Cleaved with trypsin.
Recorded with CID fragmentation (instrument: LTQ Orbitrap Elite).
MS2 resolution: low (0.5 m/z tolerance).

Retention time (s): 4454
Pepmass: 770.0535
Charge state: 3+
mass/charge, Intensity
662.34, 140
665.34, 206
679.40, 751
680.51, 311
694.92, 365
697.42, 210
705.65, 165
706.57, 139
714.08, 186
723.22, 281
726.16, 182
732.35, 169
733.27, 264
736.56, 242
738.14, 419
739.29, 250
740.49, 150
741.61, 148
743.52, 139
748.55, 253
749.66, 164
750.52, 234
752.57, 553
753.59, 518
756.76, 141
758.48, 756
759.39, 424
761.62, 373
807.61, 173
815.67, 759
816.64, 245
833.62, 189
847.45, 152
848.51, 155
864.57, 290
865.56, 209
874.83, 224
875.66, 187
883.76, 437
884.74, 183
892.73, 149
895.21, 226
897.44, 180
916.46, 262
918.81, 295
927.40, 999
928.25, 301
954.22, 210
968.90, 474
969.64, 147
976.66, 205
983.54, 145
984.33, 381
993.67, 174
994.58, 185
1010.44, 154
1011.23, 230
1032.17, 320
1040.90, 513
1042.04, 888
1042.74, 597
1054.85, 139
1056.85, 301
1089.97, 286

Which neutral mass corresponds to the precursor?
Taking the proton mass 1.00728 off the m/z and then multiplying by 3 gives 2307.139 Da.

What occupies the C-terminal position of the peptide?
Residue: arginine (R).

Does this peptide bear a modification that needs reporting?
No.

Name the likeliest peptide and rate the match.
* DLNLSTDLDKTVENAYNLNR: secure

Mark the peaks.
679.40 y5, 680.51 y5 M+1, 750.52 y6, 815.67 b15^2, 864.57 y7, 883.76 y15^2, 927.40 y16^2, 954.22 b17^2, 983.54 y17^2, 993.67 y8, 1040.90 y18^2

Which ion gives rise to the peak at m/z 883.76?
mz=883.76; ion=y15^2; description=the last 15 residues (TDLDKTVENAYNLNR), charge 2+

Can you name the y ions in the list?
y5, y6, y7, y8, y15, y16, y17 and y18.

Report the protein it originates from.
Hydrolase (SAMEA1402366_00732, A0AB74R0J5), residues 82 to 101 (not unique: other genes encoding it, 4).